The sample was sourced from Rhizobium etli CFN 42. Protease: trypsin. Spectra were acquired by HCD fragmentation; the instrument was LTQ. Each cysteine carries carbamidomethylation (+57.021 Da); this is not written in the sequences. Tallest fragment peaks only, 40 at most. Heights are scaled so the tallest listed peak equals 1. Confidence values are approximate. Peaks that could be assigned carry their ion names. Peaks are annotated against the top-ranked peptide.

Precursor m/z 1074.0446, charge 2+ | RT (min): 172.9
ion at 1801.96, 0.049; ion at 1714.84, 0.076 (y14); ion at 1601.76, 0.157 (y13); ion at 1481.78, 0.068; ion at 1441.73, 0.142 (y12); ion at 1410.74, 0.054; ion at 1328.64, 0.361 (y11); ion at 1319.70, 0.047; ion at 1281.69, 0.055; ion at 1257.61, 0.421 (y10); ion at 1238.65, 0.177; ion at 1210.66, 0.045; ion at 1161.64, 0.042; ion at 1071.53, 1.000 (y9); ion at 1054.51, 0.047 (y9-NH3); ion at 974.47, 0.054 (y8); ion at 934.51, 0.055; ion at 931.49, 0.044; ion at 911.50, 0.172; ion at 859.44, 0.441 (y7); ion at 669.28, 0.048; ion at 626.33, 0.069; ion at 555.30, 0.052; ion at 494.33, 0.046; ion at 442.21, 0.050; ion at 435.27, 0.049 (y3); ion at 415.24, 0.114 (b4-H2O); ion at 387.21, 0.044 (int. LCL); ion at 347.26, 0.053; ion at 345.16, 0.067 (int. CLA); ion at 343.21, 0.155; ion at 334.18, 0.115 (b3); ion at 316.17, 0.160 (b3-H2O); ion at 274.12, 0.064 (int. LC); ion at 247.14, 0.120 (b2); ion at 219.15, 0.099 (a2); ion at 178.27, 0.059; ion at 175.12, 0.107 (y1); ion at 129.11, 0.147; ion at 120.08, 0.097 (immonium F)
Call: FVSVLCLAWPDGHTELFR
Est. probability: 99%
Modified residues: only the fixed ones
Protein: dITP/XTP pyrophosphatase (RHE_CH00361, Q2KDA3)
Protein positions: 129-146
Organism: Rhizobium etli
Order not fixed by the main ion series: F1-V2, G12-E15, L16-F17